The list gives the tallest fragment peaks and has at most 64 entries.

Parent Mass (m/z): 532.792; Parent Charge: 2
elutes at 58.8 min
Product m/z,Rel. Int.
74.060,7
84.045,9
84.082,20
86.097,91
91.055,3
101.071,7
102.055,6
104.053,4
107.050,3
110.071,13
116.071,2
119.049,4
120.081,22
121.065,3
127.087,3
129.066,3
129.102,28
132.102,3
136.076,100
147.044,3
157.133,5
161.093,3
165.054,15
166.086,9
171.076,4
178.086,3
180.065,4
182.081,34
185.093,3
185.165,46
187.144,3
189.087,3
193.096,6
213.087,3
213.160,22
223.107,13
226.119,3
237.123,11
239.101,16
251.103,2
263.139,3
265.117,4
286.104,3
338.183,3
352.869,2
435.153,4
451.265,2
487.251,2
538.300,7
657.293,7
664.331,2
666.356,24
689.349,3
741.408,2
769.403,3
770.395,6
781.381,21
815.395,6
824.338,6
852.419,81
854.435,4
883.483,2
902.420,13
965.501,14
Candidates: {"VLADQSLRY": "99%"}
Modified residues: none; Chemical formula: C47H77N13O15; Calculated mass: 1063.5662 Da; Protein: Myosin phosphatase Rho-interacting protein (MPRIP, Q6WCQ1); Protein positions: 409-417; Taxon: Homo sapiens; Order not fixed by the main ion series: none
Peaks accounted for: 84.05 [imm. Q-NH3]; 86.10 [imm. L/I]; 101.07 [imm. Q]; 136.08 [imm. Y]; 182.08 [y1]; 185.17 [a2]; 213.16 [b2]; 338.18 [y2]; 451.27 [y3]; 538.30 [y4]; 666.36 [y5]; 781.38 [y6]; 852.42 [y7]; 965.50 [y8]

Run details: Sample species: Homo sapiens. Recorded for this sample: extract: MHC class I immunoprecipitated peptides. Protease: none. Analysis was carried out on orbitrap.